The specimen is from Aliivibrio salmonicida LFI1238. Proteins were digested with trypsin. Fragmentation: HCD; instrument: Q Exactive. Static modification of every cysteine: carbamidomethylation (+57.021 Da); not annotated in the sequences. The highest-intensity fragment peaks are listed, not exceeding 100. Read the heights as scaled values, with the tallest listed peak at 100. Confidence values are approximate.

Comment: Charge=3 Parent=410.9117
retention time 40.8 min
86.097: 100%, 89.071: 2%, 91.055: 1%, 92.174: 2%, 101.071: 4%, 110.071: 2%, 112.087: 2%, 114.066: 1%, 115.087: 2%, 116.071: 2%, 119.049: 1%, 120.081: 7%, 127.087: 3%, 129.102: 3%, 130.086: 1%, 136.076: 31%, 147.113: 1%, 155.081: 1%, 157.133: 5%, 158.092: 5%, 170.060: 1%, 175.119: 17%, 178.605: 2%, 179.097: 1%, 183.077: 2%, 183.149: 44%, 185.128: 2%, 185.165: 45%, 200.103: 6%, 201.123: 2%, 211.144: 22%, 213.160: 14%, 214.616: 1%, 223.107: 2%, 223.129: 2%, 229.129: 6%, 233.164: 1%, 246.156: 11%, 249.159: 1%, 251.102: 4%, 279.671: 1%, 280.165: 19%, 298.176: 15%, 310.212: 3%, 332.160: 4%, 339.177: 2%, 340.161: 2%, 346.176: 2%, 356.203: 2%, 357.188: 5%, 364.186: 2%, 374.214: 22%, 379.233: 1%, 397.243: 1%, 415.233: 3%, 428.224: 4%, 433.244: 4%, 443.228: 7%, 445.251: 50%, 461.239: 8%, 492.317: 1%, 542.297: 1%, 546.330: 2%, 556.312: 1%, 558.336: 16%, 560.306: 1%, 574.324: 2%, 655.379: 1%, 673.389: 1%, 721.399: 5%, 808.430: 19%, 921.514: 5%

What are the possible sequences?
VLPLSYLAQAR (prob. 99%)

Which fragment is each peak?
| m/z | ion |
|---|---|
| 86.097 | imm L/I |
| 445.251 | y4 |
| 185.165 | a2 |
| 183.149 | internal LP-CO |
| 136.076 | imm Y |
| 211.144 | internal LP |
| 374.214 | y3 |
| 808.430 | y7 |
| 280.165 | internal PLS-H2O |
| 175.119 | y1 |
| 558.336 | y5 |
| 298.176 | internal PLS |
| 213.160 | b2 |
| 246.156 | y2 |
| 461.239 | internal PLSY |
| 229.129 | y2-NH3 |
| 200.103 | internal AQ |
| 921.514 | y8 |
| 721.399 | y6 |
| 158.092 | y1-NH3 |
| 157.133 | internal LA-CO |
| 357.188 | y3-NH3 |
| 101.071 | imm Q |
| 428.224 | y4-NH3 |
| 251.102 | internal SY |
| 310.212 | b3 |
| 364.186 | internal LSY |
| 223.107 | internal SY-CO |
| 356.203 | y3-H2O |
| 346.176 | internal LSY-H2O |
| 574.324 | internal PLSYL |
| 223.129 | y4++ |
| 201.123 | internal LS |
| 185.128 | internal LA |
| 112.087 | imm R-NH3 |
| 214.616 | y4-NH3++ |
| 655.379 | b6-H2O |
| 492.317 | b5-H2O |
| 179.097 | y3-NH3++ |
| 673.389 | b6 |
| 279.671 | y5++ |

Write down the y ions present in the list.
y1, y2, y3, y4, y5, y6, y7 and y8.